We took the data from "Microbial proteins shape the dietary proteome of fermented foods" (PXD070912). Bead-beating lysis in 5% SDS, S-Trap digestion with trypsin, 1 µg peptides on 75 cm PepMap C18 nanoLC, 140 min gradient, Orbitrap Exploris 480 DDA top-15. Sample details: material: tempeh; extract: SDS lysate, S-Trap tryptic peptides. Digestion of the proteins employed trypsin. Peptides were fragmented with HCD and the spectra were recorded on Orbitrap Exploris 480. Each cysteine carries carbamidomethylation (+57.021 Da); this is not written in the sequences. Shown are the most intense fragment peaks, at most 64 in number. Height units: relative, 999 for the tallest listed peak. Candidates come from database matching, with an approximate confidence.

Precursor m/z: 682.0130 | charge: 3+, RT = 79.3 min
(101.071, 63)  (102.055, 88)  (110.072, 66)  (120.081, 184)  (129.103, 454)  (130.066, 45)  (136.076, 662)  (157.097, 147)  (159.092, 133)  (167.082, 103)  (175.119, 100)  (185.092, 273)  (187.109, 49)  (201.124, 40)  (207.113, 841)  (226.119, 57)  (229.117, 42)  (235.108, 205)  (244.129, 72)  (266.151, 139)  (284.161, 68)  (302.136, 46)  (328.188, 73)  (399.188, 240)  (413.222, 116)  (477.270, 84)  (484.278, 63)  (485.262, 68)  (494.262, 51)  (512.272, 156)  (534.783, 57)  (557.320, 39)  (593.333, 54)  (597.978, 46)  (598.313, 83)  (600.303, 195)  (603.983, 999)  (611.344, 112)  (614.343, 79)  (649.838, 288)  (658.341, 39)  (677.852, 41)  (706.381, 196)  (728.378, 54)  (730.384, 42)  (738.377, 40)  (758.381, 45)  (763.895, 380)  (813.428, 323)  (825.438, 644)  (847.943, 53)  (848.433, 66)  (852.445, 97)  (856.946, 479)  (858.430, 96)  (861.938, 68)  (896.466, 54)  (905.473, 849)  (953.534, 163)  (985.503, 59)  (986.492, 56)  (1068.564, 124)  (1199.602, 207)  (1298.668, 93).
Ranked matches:
* AYPSVDLVMDKPNGPVWR: almost certain
Modifications: none
Elemental formula: C93H142N24O26S
Calculated monoisotopic mass: 2043.0248 Da
Error: -3.7 ppm
Intensity explained: 83%
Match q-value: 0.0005
Measured neutral mass: 2043.017 Da
Stretches of unproven order: P15-W17
Fragment matches: 175.12 is y(1) | 557.32 is y(4) | 614.34 is y(5) | 728.38 is y(6) | 825.44 is y(7) | 413.22 is y(7)(2+) | 953.53 is y(8) | 477.27 is y(8)(2+) | 1068.56 is y(9) | 534.78 is y(9)(2+) | 1199.60 is y(10) | 600.30 is y(10)(2+) | 1298.67 is y(11) | 649.84 is y(11)(2+) | 706.38 is y(12)(2+) | 763.90 is y(13)(2+) | 813.43 is y(14)(2+) | 856.95 is y(15)(2+) | 905.47 is y(16)(2+) | 603.98 is y(16)(3+) | 658.34 is y(17)(3+) | 235.11 is b(2) | 847.94 is y(15)-H2O(2+) | 848.43 is y(15)-NH3(2+) | 896.47 is y(16)-H2O(2+) | 207.11 is a(2) | 157.10 is internal PS-CO | 167.08 is internal PS-H2O | 185.09 is internal PS | 187.11 is internal SV | 201.12 is internal DL-CO | 229.12 is internal DL | 244.13 is internal DK | 266.15 is internal PSV-H2O | 284.16 is internal PSV | 302.14 is internal SVD | 328.19 is internal VDL | 399.19 is internal PSVD | 512.27 is internal PSVDL | 611.34 is internal PSVDLV | 136.08 is imm Y | 159.09 is imm W